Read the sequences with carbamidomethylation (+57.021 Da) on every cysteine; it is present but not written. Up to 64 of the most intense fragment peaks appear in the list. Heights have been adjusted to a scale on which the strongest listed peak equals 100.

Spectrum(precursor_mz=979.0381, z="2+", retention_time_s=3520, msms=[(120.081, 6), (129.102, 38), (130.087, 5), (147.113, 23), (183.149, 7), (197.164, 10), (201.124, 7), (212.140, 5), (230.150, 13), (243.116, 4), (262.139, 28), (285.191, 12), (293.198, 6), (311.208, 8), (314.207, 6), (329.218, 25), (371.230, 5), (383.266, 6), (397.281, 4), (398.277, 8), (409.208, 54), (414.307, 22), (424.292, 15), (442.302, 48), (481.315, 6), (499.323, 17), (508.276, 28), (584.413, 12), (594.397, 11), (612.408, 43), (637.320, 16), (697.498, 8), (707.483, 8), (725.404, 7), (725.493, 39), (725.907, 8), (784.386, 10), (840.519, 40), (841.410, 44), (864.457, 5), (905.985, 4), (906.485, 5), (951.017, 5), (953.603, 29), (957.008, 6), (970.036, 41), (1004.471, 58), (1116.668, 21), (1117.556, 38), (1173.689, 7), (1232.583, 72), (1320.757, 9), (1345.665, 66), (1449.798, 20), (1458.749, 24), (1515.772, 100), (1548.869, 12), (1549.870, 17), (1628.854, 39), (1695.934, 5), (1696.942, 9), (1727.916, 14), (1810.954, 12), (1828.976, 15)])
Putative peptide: KTVIGLLDIYGFEVFDK (very high, 99%)
Modifications: none
Molecular formula: C94H145N19O26
Mass error: +0.4 ppm
Explained intensity: 95%
Cleavages seen: 16 of 16
Measured neutral mass: 1956.062 Da
Order taken from the database: none
Fragment ions: 120.08 (immonium F) | 129.10 (y1-18) | 130.09 (y1-17) | 147.11 (y1) | 201.12 (internal TV) | 212.14 (b2-18) | 230.15 (b2) | 262.14 (y2) | 311.21 (b3-18) | 314.21 (internal TVI) | 329.22 (b3) | 371.23 (internal TVIG) | 383.27 (internal VIGL) | 397.28 (internal IGLL) | 409.21 (y3) | 414.31 (a4) | 424.29 (b4-18) | 442.30 (b4) | 481.32 (b5-18) | 499.32 (b5) | 508.28 (y4) | 584.41 (a6) | 594.40 (b6-18) | 612.41 (b6) | 637.32 (y5) | 697.50 (a7) | 707.48 (b7-18) | 725.40 (b13^2) | 725.49 (b7) | 725.91 (b13^2 M+1) | 784.39 (y6) | 840.52 (b8) | 841.41 (y7) | 905.99 (b16^2) | 906.49 (y16-17^2) | 953.60 (b9) | 970.04 (precursor-18^2) | 1004.47 (y8) | 1116.67 (b10) | 1117.56 (y9) | 1173.69 (b11) | 1232.58 (y10) | 1320.76 (b12) | 1345.67 (y11) | 1449.80 (b13) | 1458.75 (y12) | 1515.77 (y13) | 1548.87 (b14) | 1549.87 (b14 M+1) | 1628.85 (y14) | 1695.93 (b15) | 1696.94 (b15 M+1) | 1727.92 (y15) | 1810.95 (b16) | 1828.98 (y16)

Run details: Conditions of this sample: run type: standard. Which fragmentation method? HCD. Origin: chemical peptide synthesis.